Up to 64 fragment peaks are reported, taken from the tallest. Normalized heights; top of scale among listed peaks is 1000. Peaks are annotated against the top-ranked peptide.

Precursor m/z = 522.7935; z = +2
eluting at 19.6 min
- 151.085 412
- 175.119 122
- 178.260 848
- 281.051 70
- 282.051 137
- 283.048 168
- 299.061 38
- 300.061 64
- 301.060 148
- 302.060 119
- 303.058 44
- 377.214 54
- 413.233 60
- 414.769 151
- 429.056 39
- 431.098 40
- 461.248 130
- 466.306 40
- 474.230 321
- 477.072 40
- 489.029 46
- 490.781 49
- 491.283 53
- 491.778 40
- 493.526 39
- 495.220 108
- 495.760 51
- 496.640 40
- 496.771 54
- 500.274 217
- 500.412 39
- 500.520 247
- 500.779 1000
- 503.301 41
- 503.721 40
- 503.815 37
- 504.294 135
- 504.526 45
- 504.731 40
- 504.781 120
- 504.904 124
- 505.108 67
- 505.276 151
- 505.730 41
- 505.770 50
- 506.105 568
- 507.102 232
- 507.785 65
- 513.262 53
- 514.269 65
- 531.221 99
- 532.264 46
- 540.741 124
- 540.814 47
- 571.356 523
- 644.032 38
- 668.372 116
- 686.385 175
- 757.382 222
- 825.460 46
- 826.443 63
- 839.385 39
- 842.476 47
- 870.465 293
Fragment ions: 175.119 [y1] | 571.356 [y5] | 686.385 [y6] | 842.476 [y7] | 474.230 [b4] | 757.382 [b7] | 870.465 [b8] | 668.372 [y6-H2O] | 825.460 [y7-NH3] | 413.233 [y7-NH3++]
Match: TTRDSPVLR
Estimated probability: 99%
Modifications: none | Calculated mass: 1043.5724 Da | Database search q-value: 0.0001 | Protein match: Microtubule cross-linking factor 2 (MTCL2, O94964) | Protein's organism: Homo sapiens | Observed mass: 1043.572 Da | Order not shown by the fragments: S5-V7

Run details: The sample material stems from Homo sapiens. Experimental condition: material: brain tumor tissue; clinical group: medulloblastoma; extract: HLA class I immunoprecipitation (W6/32). Protease digestion: not performed. Fragmentation was carried out by CID, with Orbitrap Fusion Lumos as the instrument.